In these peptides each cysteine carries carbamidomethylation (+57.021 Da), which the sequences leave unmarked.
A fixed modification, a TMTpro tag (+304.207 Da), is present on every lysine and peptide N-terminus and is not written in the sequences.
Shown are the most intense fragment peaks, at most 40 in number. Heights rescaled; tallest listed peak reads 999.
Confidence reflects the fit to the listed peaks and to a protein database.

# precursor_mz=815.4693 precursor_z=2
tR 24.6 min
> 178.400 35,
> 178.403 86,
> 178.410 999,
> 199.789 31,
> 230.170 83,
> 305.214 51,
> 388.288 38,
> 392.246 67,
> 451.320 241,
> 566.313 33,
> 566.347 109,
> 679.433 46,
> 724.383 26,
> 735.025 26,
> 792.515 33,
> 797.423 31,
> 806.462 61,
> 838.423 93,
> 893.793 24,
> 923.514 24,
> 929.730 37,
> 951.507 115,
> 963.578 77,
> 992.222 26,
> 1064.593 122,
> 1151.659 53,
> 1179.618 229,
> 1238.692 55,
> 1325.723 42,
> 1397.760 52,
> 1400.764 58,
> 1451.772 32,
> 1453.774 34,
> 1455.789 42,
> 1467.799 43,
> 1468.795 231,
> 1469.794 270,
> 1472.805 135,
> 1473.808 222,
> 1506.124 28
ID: SSSTGNLLDK [secure, 99%]
Modifications: only the fixed ones
Molecular formula: C57[13C]14H122N14[15N]4O24
Mass error: +0.6 ppm
Share of listed intensity explained: 35%
Order not shown by the fragments: none
Fragment ions: 451.32 = y1; 566.35 = y2; 679.43 = y3; 792.52 = y4; 963.58 = y6; 1151.66 = y8; 1238.69 = y9; 392.25 = b1; 566.31 = b3; 724.38 = b5; 838.42 = b6; 951.51 = b7; 1064.59 = b8; 1179.62 = b9; 923.51 = a7; 806.46 = prec-H2O 2+; 305.21 = tag ion

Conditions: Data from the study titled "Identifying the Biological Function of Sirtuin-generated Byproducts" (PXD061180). The sample material stems from Homo sapiens. Sample conditions: strain: HCT116; material: cell lysate; extract: soluble fraction after 48-58 °C heat gradient; multiplexed treatments: water control, O-acetyl-ADP-ribose, ADP-ribose, nicotinamide, NAD, AMP (1 mM each). Protease used: trypsin. Spectra from Orbitrap Fusion Lumos, fragmentation method HCD.